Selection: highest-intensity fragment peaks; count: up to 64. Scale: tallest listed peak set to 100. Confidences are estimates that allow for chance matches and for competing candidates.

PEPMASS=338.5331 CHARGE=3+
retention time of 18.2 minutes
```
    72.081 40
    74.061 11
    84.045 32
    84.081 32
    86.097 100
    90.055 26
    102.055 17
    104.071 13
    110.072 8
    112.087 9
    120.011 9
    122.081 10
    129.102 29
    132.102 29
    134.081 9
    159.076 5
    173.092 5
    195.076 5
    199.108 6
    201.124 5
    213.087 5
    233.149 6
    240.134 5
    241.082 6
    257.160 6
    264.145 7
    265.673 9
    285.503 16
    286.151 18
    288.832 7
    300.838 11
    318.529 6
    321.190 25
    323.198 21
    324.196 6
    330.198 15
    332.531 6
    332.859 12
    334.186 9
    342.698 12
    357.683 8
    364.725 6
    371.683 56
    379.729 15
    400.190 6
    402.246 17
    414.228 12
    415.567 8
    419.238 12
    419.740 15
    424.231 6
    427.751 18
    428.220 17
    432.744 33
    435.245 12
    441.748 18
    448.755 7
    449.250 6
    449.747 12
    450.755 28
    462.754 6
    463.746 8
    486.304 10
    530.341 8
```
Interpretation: RENKRPTL
ID confidence: high
Mods: none; Calculated monoisotopic mass: 1012.5778 Da; Share of listed intensity explained: 40%; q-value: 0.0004; Protein match: Midasin (MDN1, Q9NU22); Residues: 533-540; Precursor neutral mass: 1012.577 Da
Peak identities:
```
    72.081 40 <unknown>
    74.061 11 <Imm-T>
    84.045 32 <Imm-E-H2O>
    84.081 32 <Imm-K-NH3>
    86.097 100 <Imm-L/I>
    90.055 26 <unknown>
    102.055 17 <Imm-E>
    104.071 13 <unknown>
    110.072 8 <unknown>
    112.087 9 <Imm-R-NH3>
    120.011 9 <unknown>
    122.081 10 <unknown>
    129.102 29 <unknown>
    132.102 29 <y1>
    134.081 9 <unknown>
    159.076 5 <unknown>
    173.092 5 <unknown>
    195.076 5 <unknown>
    199.108 6 <unknown>
    201.124 5 <unknown>
    213.087 5 <unknown>
    233.149 6 <y2>
    240.134 5 <unknown>
    241.082 6 <unknown>
    257.160 6 <unknown>
    264.145 7 <unknown>
    265.673 9 <unknown>
    285.503 16 <unknown>
    286.151 18 <b2>
    288.832 7 <unknown>
    300.838 11 <unknown>
    318.529 6 <unknown>
    321.190 25 <unknown>
    323.198 21 <unknown>
    324.196 6 <unknown>
    330.198 15 <y3>
    332.531 6 <prec-H2O(3+)>
    332.859 12 <prec-NH3(3+)>
    334.186 9 <b5-NH3(2+)>
    342.698 12 <b5(2+)>
    357.683 8 <unknown>
    364.725 6 <y6(2+)>
    371.683 56 <unknown>
    379.729 15 <unknown>
    400.190 6 <b3>
    402.246 17 <unknown>
    414.228 12 <unknown>
    415.567 8 <unknown>
    419.238 12 <unknown>
    419.740 15 <unknown>
    424.231 6 <unknown>
    427.751 18 <unknown>
    428.220 17 <unknown>
    432.744 33 <b7-H2O(2+)>
    435.245 12 <unknown>
    441.748 18 <b7(2+)>
    448.755 7 <unknown>
    449.250 6 <unknown>
    449.747 12 <unknown>
    450.755 28 <unknown>
    462.754 6 <unknown>
    463.746 8 <unknown>
    486.304 10 <y4>
    530.341 8 <unknown>
```

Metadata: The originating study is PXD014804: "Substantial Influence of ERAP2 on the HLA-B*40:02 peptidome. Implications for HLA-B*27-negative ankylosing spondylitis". This sample is of Homo sapiens origin. Sample details: strain: HMy2.C1R transfected with HLA-B*40:02; material: B lymphoblastoid cells; extract: HLA class I-bound peptides (W6/32 immunoaffinity, acid elution). The peptides under study were measured in the absence of a protease digestion step. MS instrument: Q Exactive | fragmentation: HCD.